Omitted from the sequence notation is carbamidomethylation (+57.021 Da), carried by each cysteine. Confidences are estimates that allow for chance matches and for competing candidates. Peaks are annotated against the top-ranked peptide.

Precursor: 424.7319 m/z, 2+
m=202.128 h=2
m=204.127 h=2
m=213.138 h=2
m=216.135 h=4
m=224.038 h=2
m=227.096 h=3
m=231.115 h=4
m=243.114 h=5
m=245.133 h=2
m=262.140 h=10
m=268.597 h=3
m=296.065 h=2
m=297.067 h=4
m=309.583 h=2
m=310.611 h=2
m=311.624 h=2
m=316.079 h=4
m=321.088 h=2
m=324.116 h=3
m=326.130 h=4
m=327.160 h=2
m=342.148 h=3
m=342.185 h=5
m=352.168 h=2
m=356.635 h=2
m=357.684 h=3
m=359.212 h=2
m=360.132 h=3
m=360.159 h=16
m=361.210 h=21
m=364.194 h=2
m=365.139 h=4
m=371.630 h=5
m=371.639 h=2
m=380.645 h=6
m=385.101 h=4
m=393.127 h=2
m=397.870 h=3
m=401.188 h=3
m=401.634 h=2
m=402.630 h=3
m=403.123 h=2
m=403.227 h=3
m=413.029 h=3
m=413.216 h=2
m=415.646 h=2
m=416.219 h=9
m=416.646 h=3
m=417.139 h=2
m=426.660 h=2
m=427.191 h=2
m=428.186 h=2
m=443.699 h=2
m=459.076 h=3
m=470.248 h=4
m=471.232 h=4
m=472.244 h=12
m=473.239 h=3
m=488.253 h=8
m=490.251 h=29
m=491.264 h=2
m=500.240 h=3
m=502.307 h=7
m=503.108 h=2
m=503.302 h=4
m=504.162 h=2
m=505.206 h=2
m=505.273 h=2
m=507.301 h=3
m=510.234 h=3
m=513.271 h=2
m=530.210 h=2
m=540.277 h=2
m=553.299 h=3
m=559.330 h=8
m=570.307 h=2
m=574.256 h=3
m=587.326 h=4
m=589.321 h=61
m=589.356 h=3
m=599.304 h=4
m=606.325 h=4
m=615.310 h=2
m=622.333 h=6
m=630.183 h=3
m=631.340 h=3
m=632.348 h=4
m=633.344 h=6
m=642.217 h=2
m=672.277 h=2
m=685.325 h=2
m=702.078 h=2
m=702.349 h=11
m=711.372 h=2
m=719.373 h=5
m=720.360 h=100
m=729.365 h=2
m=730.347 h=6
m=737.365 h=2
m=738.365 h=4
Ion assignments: y6 at 720.360 | y5 at 589.321 | y4 at 490.251 | y3 at 361.210 | MVE internal at 360.159 | y4-H2O at 472.244 | b6 at 702.349 | y2 at 262.140 | precursor-NH3++ at 416.219 | b4 at 488.253 | a5 at 559.330 | b2-NH3 at 243.114 | b3-NH3 at 342.185 | b4-NH3 at 471.232 | b5 at 587.326 | MV internal at 231.115 | b4-H2O at 470.248 | MVE-H2O internal at 342.148 | b6-NH3 at 685.325 | y6-NH3++ at 352.168 | b3 at 359.212
Call: KMVEVDK
Posterior probability: 99%
Formula: C36H65N9O12S; Intensity explained: 58%; Backbone bonds with an ion: 6 of 6; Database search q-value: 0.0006

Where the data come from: Sample organism: Adineta vaga. The sample: material: whole animal soluble protein extract. The digesting enzyme was trypsin. For these measurements the instrument was timsTOF Pro.